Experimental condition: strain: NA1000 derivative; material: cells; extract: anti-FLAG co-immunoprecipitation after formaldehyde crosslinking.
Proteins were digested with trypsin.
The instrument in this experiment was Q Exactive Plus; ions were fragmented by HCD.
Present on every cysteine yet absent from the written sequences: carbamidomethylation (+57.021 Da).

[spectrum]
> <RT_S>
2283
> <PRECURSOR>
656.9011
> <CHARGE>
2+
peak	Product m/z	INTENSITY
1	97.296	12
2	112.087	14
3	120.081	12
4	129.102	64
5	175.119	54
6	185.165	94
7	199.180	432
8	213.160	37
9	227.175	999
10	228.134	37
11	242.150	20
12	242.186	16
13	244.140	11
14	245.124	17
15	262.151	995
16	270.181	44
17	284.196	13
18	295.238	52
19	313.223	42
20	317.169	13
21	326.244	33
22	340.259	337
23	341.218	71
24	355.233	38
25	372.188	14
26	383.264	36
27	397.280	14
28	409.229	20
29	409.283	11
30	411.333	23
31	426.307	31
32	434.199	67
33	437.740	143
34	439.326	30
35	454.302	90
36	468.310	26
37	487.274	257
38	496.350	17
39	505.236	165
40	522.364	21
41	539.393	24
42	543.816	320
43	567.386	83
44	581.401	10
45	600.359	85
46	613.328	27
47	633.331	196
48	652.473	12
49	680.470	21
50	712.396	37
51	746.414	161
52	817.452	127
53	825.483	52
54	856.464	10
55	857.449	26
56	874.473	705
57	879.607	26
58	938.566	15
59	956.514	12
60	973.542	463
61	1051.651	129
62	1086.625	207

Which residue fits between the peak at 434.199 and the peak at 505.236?
The observed gap, 71.037, agrees with the residue mass of alanine (A), 71.037.

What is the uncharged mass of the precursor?
1311.788 Da, the result of (m/z minus 1.00728) times 2.

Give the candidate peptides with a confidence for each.
LLIVGALKAGDSR
Est. probability: 0.99

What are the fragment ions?
112.087 (immonium R-NH3), 175.119 (y1), 185.165 (IV-CO internal), 199.180 (a2), 213.160 (IV internal), 227.175 (b2), 228.134 (VGA internal), 242.150 (GAL internal), 242.186 (LK internal), 244.140 (y2-H2O), 245.124 (y2-NH3), 262.151 (y2), 270.181 (IVG internal), 313.223 (ALK internal), 317.169 (y6++), 326.244 (LIV internal), 340.259 (b3), 341.218 (IVGA internal), 372.188 (KAGD internal), 383.264 (LIVG internal), 409.229 (y8++), 411.333 (a4), 434.199 (y4), 437.740 (y9++), 439.326 (b4), 487.274 (y10++), 496.350 (b5), 505.236 (y5), 539.393 (a6), 543.816 (y11++), 567.386 (b6), 600.359 (y12++), 633.331 (y6), 652.473 (a7), 680.470 (b7), 746.414 (y7), 817.452 (y8), 856.464 (y9-H2O), 857.449 (y9-NH3), 874.473 (y9), 879.607 (b9), 956.514 (y10-NH3), 973.542 (y10), 1051.651 (b11), 1086.625 (y11)

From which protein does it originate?
Soluble lytic murein transglycosylase SdpA (sdpA, A0A0H3C7P1), residues 309 to 321.

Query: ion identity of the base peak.
m/z 227.175 is b2: the first 2 residues (LL), charge 1+.

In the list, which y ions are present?
y1, y2, y4, y5, y6, y7, y8, y9, y10, y11 and y12.

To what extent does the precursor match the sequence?
Since the calculated m/z is 656.9010, the error works out to +0.2 ppm.